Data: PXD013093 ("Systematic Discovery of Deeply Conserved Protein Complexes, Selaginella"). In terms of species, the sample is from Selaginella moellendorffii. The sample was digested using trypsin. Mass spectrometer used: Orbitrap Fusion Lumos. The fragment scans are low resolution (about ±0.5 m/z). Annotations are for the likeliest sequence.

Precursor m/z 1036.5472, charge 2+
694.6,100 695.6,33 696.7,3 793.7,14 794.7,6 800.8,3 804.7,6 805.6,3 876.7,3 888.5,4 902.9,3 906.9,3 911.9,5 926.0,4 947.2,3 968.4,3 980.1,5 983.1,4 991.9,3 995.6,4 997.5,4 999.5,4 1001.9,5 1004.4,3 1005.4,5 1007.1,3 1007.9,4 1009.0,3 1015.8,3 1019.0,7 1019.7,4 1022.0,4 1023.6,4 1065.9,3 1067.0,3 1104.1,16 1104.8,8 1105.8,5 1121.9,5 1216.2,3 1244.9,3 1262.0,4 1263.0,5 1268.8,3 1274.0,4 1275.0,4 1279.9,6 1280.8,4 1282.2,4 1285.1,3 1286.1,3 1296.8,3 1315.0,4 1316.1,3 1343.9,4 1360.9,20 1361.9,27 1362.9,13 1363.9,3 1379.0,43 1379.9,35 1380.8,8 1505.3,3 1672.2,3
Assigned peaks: y6 = 694.6, y7 +V = 793.7, y8 +I = 906.9, y9 +T = 1007.9, y10 +N = 1121.9, y11 +Y = 1285.1, b12 = 1379.0, y10-NH3 = 1104.8, b12-H2O = 1360.9, y6 isotope = 695.6, y7 isotope = 794.7, y10-NH3 isotope = 1105.8, b12 isotope = 1379.9
Match: SYIGM[+15.9949]GYYNTIVPPVILR (0.99)
Molecular formula: C97H150N22O26S | Theoretical neutral mass: 2071.0812 Da | Mass error: -0.7 ppm | Intensity explained: 54% | Backbone bonds with an ion: 6 of 17 | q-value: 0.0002 | Measured neutral mass: 2071.080 Da